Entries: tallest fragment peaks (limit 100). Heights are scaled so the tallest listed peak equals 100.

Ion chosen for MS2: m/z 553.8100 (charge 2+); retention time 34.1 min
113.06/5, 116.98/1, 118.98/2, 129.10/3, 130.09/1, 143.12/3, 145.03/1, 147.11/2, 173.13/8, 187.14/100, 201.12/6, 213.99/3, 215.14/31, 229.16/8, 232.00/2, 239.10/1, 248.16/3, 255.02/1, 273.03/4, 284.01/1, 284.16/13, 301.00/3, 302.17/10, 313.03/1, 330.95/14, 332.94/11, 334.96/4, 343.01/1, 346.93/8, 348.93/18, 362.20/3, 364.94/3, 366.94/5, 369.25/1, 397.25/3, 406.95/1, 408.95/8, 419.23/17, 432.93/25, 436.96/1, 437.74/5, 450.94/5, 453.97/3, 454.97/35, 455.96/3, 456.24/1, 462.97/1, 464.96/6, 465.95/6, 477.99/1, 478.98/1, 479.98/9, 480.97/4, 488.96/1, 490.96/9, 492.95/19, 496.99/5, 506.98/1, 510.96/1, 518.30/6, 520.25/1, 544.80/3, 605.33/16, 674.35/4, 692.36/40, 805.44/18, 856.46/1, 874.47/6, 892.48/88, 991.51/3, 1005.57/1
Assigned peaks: 129.10 -> y1-H2O, 130.09 -> y1-NH3, 147.11 -> y1, 173.13 -> internal-LS-CO, 187.14 -> a2, 201.12 -> internal-LS, 215.14 -> b2, 248.16 -> y2, 284.16 -> b3-H2O, 302.17 -> b3, 362.20 -> y3, 397.25 -> b4-H2O, 419.23 -> y4, 437.74 -> y9-H2O++, 518.30 -> y5, 544.80 -> precursor-H2O++, 605.33 -> y6, 674.35 -> y7-H2O, 692.36 -> y7, 805.44 -> y8, 874.47 -> y9-H2O, 892.48 -> y9, 1005.57 -> y10
Putative peptide: TLSLSSVGNTK 99%
PTMs: none | Molecular formula: C46H83N13O18 | Calculated mass: 1105.5979 Da | Mass error: +6.8 ppm | Bond coverage: 10 of 10 | Taxon: Homo sapiens | Measured neutral mass: 1105.605 Da

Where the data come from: Derived from Homo sapiens. Fragmentation was done with HCD.